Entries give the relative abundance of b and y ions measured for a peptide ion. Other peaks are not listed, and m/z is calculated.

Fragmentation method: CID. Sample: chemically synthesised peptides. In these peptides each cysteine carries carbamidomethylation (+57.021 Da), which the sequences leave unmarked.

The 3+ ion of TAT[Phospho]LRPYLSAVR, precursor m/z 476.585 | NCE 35
173.092	210	b2
175.119	60	y1
216.632	60	y4^2
273.174	20	y5^2
274.187	70	y2
312.149	250	b5^2
345.224	160	y3
354.106	90	b3
360.676	10	b6^2
403.232	240	y7^2
432.257	509	y4
442.207	70	b7^2
467.190	669	b4
481.283	80	y8^2
498.749	140	b8^2
537.825	589	y9^2
542.265	40	b9^2
545.341	110	y5
577.784	50	b10^2
623.291	130	b5
627.318	30	b11^2
628.332	999	y10^2
663.850	170	y11^2
708.404	30	y6
805.457	170	y7
883.407	20	b7

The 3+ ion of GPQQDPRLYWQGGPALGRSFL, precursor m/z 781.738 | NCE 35
283.140	10	b3
411.199	30	b4
430.753	80	y8^2
459.264	10	y9^2
522.303	20	y4
526.226	180	b5
528.267	50	b9^2
551.804	20	y11^2
579.325	190	y5
621.307	40	b10^2
623.278	10	b6
644.844	60	y12^2
685.336	140	b11^2
692.409	100	y6
713.847	110	b12^2
726.375	80	y13^2
742.357	180	b13^2
763.446	410	y7
826.402	60	b15^2
860.499	180	y8
882.944	90	b16^2
892.464	20	b8
909.494	999	y16^2
911.455	80	b17^2
917.520	90	y9
967.008	120	y17^2
974.542	230	y10
989.506	20	b18^2
1031.037	210	y18^2
1033.022	40	b19^2
1055.527	70	b9
1095.066	80	y19^2
1102.600	40	y11
1106.556	80	b20^2
1241.606	30	b10
1288.680	10	y12
1369.665	20	b11
1483.708	30	b13

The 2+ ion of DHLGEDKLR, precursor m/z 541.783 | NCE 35
175.119	60	y1
253.093	470	b2
288.203	30	y2
366.177	300	b3
398.185	10	b7^2
415.740	50	y7^2
416.298	250	y3
423.199	40	b4
454.727	30	b8^2
484.270	999	y8^2
531.325	110	y4
552.241	40	b5
660.367	80	y5
667.268	140	b6
717.389	889	y6
795.363	20	b7
830.473	529	y7
908.447	40	b8

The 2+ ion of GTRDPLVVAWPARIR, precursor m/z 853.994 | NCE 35
315.178	67	b3
430.204	649	b4
548.301	33	b10^2
596.827	33	b11^2
612.394	33	y5
639.396	433	y11^2
640.341	33	b6
696.909	233	y12^2
710.396	117	b13^2
739.410	50	b7
766.938	183	b14^2
774.960	83	y13^2
798.473	117	y6
825.484	117	y14^2
838.478	100	b8
869.510	33	y7
909.515	50	b9
968.579	33	y8
1067.647	33	y9
1095.595	83	b10
1277.784	999	y11
1392.811	67	y12
1532.870	33	b14

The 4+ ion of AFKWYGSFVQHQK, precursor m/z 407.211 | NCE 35
219.113	60	b2
267.147	20	b4^2
275.171	20	y2
291.824	10	y7^3
310.831	20	y8^3
320.182	20	y5^2
348.679	60	b5^2
365.186	40	y9^3
377.190	20	b6^2
393.716	120	y6^2
412.230	20	y3
427.212	10	y10^3
437.233	170	y7^2
451.224	10	b11^3
465.743	410	y8^2
469.910	999	y11^3
494.240	30	b8^2
518.933	779	y12^3
533.287	10	b4
540.289	30	y4
547.275	60	y9^2
639.357	10	y5
640.315	110	y10^2

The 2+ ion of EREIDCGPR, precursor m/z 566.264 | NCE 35
272.172	59	y2
286.151	29	b2
329.193	29	y3
402.171	59	b6^2
415.194	59	b3
479.208	147	b8^2
489.224	999	y4
501.743	558	y8^2
528.278	147	b4
604.251	118	y5
643.305	852	b5
717.335	88	y6
846.377	88	y7
860.357	59	b7
957.409	29	b8
1002.479	59	y8

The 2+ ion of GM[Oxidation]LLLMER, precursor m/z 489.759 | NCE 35
175.119	100	y1
205.064	370	b2
274.647	20	y4^2
304.162	210	y2
318.148	480	b3
387.731	20	y6^2
431.232	509	b4
435.202	679	y3
461.248	140	y7^2
544.316	430	b5
548.286	999	y4
661.370	869	y5
675.357	160	b6
774.454	799	y6
804.399	110	b7

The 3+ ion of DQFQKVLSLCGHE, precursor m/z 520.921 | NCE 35
244.093	260	b2
251.589	30	y4^2
285.119	30	y2
308.131	100	y5^2
324.161	30	b5^2
342.141	230	y3
351.647	210	y6^2
373.695	210	b6^2
391.161	110	b3
408.189	190	y7^2
430.237	460	b7^2
457.724	40	y8^2
473.753	230	b8^2
502.171	739	y4
530.295	90	b9^2
585.800	170	y10^2
610.311	80	b10^2
615.255	310	y5
647.315	100	b5
659.335	859	y11^2
702.288	999	y6
707.351	290	b12^2
723.364	20	y12^2
746.383	350	b6
815.372	160	y7
859.467	120	b7
914.440	20	y8
946.499	50	b8
1059.583	10	b9

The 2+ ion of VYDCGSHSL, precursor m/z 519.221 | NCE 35
219.134	20	y2
263.139	250	b2
356.193	60	y3
378.166	110	b3
388.156	60	y7^2
410.158	10	b7^2
443.225	30	y4
453.674	90	b8^2
469.687	160	y8^2
500.246	120	y5
538.197	30	b4
595.218	20	b5
660.277	200	y6
682.250	20	b6
775.304	999	y7
819.309	30	b7
906.341	10	b8
938.367	90	y8

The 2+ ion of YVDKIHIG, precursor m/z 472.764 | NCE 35
189.123	140	y2
263.139	310	b2
326.182	110	y3
341.698	80	y6^2
378.166	70	b3
378.706	210	b6^2
391.232	90	y7^2
435.248	380	b7^2
439.266	90	y4
506.261	30	b4
567.361	120	y5
619.345	60	b5
682.388	999	y6
756.404	410	b6
781.457	90	y7

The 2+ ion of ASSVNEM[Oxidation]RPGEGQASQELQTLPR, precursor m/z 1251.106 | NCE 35
727.446	363	y6
728.873	182	y13^2
883.961	182	y16^2
891.399	91	b8
957.479	363	y17^2
1174.516	545	b11
1327.696	999	y12
1610.813	363	y15
1774.766	182	b17

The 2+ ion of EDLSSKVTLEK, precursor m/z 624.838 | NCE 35
245.077	97	b2
276.155	64	y2
389.239	64	y3
402.745	32	y7^2
446.261	129	y8^2
490.287	193	y4
502.803	999	y9^2
560.316	258	y10^2
589.356	226	y5
717.451	129	y6
759.388	64	b7
804.483	290	y7
860.436	32	b8
891.515	419	y8
973.520	64	b9
1004.599	64	y9
1102.563	129	b10

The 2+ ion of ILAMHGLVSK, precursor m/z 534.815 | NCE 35
227.175	210	b2
234.145	86	y2
298.213	210	b3
320.692	74	y6^2
333.213	62	y3
386.213	37	y7^2
418.247	37	b8^2
421.731	814	y8^2
429.253	49	b4
446.297	49	y4
461.763	86	b9^2
478.273	617	y9^2
503.319	604	y5
566.312	136	b5
623.333	37	b6
640.378	407	y6
736.417	148	b7
771.418	271	y7
835.486	173	b8
842.455	999	y8
922.518	74	b9
955.539	62	y9